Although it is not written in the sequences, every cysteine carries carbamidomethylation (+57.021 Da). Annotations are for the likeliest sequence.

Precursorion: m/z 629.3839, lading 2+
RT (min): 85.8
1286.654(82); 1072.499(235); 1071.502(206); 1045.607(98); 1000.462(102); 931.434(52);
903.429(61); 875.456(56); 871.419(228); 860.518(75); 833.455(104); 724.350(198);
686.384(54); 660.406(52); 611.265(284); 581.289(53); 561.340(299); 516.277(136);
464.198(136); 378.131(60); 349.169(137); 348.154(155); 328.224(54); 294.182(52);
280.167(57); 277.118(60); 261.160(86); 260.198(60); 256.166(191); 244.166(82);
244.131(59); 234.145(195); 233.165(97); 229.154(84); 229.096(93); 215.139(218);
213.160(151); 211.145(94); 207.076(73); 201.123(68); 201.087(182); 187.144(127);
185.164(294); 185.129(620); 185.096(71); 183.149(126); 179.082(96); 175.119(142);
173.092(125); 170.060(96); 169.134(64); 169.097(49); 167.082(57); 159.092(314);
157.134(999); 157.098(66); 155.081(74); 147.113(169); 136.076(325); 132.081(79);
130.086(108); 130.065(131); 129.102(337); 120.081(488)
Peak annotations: 147.11 -> y1 +K | 294.18 -> y2 +F | 561.34 -> y5 +PGI | 660.41 -> y6 +V | 860.52 -> y8 +SL | 1045.61 -> y10 +GQ | 213.16 -> b2 +IV | 129.10 -> y1-18 | 130.09 -> y1-17 | 185.16 -> a2 | 120.08 -> imm F
Peptide matches:
1) IVGQSLVPGIFK | 0.99
Chemical formula: C60H100N14O15; Bond coverage: 6 of 11; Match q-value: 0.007; Stretches of unproven order: I1-V2, G3-Q4, S5-L6, P8-I10
Likely co-fragmented peptide: ALAEFLFDDSK (2+, m/z 628.32): 185.13 -> b2 | 234.15 -> y2 | 256.17 -> b3 | 349.17 -> y3 | 464.20 -> y4 | 611.27 -> y5 | 724.35 -> y6 | 871.42 -> y7 | 1000.46 -> y8 | 1071.50 -> y9

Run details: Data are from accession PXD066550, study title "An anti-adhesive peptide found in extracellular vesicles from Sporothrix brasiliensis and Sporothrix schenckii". The analysed material came from Sporothrix sp. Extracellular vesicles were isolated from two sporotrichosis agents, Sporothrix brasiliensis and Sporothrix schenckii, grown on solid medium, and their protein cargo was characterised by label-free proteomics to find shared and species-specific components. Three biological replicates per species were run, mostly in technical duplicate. Digestion enzyme: trypsin. For these measurements the instrument was Orbitrap Exploris 480 and fragmentation was done by HCD.